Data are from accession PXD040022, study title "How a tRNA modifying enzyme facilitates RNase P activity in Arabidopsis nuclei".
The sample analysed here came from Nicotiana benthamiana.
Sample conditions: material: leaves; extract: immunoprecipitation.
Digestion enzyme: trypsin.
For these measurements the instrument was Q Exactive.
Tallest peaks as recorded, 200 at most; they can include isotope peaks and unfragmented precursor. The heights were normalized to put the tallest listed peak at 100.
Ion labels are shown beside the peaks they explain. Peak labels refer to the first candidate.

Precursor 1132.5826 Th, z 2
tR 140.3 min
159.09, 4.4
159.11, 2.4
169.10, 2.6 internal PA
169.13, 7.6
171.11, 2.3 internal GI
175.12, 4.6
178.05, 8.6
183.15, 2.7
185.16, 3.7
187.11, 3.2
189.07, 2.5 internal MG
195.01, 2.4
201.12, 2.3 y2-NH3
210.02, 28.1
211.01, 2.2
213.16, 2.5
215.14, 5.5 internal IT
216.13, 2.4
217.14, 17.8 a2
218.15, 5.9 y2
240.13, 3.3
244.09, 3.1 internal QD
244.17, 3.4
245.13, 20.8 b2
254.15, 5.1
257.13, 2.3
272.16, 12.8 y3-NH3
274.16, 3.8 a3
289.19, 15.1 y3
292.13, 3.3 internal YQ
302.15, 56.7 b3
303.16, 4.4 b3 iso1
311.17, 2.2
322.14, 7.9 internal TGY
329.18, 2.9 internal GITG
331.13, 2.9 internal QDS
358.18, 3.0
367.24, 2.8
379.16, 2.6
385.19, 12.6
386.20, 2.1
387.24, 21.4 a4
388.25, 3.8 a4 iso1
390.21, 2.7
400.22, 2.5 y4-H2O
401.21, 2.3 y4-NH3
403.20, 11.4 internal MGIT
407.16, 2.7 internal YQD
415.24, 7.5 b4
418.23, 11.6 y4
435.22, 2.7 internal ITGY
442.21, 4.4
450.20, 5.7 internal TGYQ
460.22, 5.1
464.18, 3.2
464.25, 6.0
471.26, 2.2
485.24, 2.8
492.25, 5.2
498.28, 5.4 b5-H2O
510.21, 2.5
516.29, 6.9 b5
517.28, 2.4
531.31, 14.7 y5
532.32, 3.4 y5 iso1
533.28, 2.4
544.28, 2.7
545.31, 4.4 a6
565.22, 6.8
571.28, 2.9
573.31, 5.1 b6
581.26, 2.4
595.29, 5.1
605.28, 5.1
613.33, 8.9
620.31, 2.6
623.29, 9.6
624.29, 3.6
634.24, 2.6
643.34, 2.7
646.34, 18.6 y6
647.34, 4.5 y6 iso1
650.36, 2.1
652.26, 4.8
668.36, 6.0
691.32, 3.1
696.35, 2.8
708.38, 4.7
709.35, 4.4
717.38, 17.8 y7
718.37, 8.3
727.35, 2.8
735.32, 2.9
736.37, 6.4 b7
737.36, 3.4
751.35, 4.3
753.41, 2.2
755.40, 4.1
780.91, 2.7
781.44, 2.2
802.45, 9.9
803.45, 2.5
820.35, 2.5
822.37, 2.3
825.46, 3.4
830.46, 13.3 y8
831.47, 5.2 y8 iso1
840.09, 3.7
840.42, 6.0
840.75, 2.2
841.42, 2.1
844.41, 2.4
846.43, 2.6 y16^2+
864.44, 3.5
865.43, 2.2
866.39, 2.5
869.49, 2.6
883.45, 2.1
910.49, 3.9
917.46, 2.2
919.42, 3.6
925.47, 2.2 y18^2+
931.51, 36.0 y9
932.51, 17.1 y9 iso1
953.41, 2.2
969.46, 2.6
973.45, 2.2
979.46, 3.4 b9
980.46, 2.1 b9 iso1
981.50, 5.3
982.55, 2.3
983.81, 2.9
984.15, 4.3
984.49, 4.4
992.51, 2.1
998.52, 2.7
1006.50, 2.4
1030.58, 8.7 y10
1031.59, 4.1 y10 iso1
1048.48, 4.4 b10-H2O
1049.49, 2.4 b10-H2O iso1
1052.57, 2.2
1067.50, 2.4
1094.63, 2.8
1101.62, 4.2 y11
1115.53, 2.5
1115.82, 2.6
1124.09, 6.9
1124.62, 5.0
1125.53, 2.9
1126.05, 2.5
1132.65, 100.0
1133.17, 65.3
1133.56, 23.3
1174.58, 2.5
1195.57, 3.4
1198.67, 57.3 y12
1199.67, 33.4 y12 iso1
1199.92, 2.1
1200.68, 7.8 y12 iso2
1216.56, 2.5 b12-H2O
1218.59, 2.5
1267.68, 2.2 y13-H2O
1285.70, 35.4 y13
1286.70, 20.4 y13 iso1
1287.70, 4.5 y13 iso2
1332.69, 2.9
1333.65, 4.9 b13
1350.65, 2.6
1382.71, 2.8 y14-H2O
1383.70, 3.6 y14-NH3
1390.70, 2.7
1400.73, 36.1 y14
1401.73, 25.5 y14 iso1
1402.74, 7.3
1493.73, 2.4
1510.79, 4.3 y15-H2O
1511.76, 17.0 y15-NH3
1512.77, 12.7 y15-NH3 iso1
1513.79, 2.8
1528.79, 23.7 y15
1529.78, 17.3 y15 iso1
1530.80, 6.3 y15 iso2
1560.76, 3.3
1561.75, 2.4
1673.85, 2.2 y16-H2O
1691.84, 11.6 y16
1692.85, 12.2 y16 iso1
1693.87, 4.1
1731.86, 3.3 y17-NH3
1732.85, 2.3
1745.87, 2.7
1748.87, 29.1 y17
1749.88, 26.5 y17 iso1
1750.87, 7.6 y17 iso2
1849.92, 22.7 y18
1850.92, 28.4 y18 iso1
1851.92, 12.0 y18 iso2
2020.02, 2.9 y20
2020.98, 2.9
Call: IMGITGYQDSPAVTLADLEAAK
Est. probability: 99%
Mods: none; Calculated mass: 2263.1406 Da; Precursor mass error: +4.4 ppm; Matched intensity: 59%; Observed mass: 2263.151 Da; Order not shown by the fragments: I1-M2, A21-K22